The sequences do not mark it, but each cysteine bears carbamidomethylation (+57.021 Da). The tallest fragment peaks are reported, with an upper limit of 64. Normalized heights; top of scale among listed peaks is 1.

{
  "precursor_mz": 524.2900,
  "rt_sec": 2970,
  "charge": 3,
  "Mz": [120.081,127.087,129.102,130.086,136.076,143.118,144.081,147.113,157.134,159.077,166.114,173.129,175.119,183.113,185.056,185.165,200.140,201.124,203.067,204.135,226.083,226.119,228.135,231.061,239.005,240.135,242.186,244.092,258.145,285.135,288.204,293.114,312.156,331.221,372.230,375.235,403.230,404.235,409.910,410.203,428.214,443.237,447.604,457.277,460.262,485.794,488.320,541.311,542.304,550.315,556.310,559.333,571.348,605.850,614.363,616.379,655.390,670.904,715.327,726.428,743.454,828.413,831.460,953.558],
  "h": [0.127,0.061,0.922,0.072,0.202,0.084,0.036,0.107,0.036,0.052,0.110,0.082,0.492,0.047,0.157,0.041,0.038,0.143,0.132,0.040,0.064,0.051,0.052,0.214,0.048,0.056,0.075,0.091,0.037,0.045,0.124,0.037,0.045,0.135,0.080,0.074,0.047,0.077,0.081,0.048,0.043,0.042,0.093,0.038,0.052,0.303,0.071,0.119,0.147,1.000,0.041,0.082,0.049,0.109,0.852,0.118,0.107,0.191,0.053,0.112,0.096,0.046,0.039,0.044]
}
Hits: {"DDLKENIAIVERR": "firm"}
Elemental formula: C66H115N21O23
Calculated monoisotopic mass: 1569.8475 Da
Precursor error: +0.4 ppm
Bond coverage: 10 of 12
Measured neutral mass: 1569.848 Da
Stretches of unproven order: A8-I9
Peak labels: y1 at 175.119 | y2 at 331.221 | y2^2+ at 166.114 | y3 at 460.262 | y4 at 559.333 | y6 at 743.454 | y6^2+ at 372.230 | y8^2+ at 485.794 | y9^2+ at 550.315 | y10^2+ at 614.363 | y10^3+ at 409.910 | y11^2+ at 670.904 | y11^3+ at 447.604 | b2 at 231.061 | b6 at 715.327 | b7 at 828.413 | b10^2+ at 556.310 | y3-NH3 at 443.237 | y4-NH3 at 542.304 | y5-NH3 at 655.390 | y6-NH3 at 726.428 | y8-NH3 at 953.558 | y10-NH3^2+ at 605.850 | a2 at 203.067 | internal NI-CO at 200.140 | internal EN-H2O at 226.083 | internal NI at 228.135 | internal KE-H2O at 240.135 | internal LK at 242.186 | internal EN at 244.092 | internal KE at 258.145 | internal ENIA at 428.214

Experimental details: Taxonomy: Homo sapiens. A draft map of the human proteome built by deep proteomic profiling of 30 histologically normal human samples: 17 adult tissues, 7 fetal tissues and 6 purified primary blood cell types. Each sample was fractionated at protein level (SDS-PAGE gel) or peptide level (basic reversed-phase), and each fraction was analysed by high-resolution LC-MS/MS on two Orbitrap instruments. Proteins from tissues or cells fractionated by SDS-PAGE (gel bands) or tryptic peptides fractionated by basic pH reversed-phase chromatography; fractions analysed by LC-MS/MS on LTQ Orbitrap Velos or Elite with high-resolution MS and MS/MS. Conditions of this sample: clinical group: histologically normal; time: fetal; material: heart; extract: basic reversed-phase peptide fractionation; method: basic reversed-phase fractionation, LTQ Orbitrap Elite; fraction: 12. The technique used to fragment the peptides was HCD.